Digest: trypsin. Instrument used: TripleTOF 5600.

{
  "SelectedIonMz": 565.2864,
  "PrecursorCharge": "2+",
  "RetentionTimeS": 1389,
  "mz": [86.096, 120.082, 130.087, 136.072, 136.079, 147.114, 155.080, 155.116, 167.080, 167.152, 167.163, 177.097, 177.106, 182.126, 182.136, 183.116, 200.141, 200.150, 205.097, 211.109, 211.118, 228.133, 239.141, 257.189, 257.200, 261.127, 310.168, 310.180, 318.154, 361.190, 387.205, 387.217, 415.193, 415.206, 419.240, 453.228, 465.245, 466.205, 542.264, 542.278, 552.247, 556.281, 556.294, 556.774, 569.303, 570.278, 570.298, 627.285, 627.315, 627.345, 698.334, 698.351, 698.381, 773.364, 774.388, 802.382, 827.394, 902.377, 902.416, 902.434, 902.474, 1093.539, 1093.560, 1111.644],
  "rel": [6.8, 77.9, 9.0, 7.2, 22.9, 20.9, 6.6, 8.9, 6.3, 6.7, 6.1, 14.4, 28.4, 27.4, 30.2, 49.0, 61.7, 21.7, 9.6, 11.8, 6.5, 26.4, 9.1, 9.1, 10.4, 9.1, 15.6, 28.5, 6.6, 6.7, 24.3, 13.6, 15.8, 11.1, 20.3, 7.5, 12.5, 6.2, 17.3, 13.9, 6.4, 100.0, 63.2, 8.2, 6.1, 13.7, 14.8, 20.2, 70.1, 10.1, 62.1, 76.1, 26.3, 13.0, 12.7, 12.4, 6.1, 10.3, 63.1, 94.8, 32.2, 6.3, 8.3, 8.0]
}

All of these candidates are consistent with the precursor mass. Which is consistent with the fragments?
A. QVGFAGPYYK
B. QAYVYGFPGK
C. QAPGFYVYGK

A - QVGFAGPYYK.

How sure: near certain, 99%
Peak assignments: 147.11 y1 +K, 310.18 y2 +Y, 570.30 y4 +PY, 627.32 y5 +G, 698.35 y6 +A, 902.43 y8 +GF, 228.13 b2 +QV, 130.09 y1-NH3, 211.11 b2-NH3, 415.19 b4-NH3, 542.28 b6-H2O, 802.38 b8-H2O, 200.14 a2, 556.28 precursor-H2O(2+), 556.77 precursor-NH3(2+), 155.08 GP internal, 205.10 GF internal, 120.08 immonium F